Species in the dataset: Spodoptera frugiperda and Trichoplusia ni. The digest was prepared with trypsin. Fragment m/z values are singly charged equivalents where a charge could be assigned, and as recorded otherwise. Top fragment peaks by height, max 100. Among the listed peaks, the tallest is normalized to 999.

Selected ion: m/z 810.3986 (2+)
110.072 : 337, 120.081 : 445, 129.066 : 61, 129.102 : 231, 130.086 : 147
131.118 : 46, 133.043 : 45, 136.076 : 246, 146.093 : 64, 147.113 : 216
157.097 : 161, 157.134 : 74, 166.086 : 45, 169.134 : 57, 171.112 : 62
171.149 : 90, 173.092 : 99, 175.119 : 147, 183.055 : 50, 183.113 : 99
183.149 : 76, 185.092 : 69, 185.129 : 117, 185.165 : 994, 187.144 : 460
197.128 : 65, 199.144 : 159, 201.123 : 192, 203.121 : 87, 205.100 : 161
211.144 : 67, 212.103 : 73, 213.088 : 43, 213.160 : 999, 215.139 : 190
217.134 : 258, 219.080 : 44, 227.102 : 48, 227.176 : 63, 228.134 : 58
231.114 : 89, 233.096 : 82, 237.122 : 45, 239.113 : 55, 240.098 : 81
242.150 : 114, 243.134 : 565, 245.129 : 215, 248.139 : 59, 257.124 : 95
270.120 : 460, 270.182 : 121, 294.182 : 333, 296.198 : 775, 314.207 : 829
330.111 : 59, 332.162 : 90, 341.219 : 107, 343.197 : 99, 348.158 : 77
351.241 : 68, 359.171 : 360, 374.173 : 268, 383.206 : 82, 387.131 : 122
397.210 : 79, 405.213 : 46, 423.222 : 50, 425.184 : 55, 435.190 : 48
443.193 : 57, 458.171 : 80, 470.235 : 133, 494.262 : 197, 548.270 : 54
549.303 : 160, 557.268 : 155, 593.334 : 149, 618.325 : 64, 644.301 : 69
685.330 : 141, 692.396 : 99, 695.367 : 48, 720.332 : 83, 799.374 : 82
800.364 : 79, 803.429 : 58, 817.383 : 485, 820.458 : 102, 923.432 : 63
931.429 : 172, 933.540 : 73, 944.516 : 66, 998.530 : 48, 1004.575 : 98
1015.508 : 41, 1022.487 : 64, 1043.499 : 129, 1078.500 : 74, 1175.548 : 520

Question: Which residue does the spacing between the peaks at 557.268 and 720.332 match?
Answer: With a residue mass of 163.063, tyrosine (Y) matches the gap of 163.064.

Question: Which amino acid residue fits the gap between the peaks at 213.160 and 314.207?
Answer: The peaks are 101.047 apart, matching threonine (T) with residue mass 101.048.

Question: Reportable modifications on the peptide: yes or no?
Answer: The answer is no.

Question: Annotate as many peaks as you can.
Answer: 270.120: y2 +HN, 383.206: y3 +L, 470.235: y4 +S, 557.268: y5 +S, 720.332: y6 +Y, 817.383: y7 +P, 931.429: y8 +N, 1078.500: y9 +F, 1175.548: y10 +P, 213.160: b2 +LV, 314.207: b3 +T, 799.374: y7-H2O, 800.364: y7-NH3, 296.198: b3-H2O, 185.165: a2, 183.113: int VT-H2O, 201.123: int VT, 205.100: int TM-CO, 212.103: int NP, 217.134: int PF-CO, 233.096: int TM, 245.129: int PF, 332.162: int VTM, 348.158: int PYS, 359.171: int PFN, 435.190: int PYSS, 548.270: int PYSSL, 685.330: int PYSSLH, 110.072: Imm-H, 120.081: Imm-F, 136.076: Imm-Y

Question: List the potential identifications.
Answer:
1. LVTMPFNPYSSLHN | confident, 99%

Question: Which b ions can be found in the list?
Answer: b2 and b3.

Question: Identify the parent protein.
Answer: Phosphatidylinositol-glycan biosynthesis class X protein (SFRICE_018105, A0A2H1VC44, Spodoptera frugiperda), residues 373 to 386 (other genes whose proteins hold it: 1).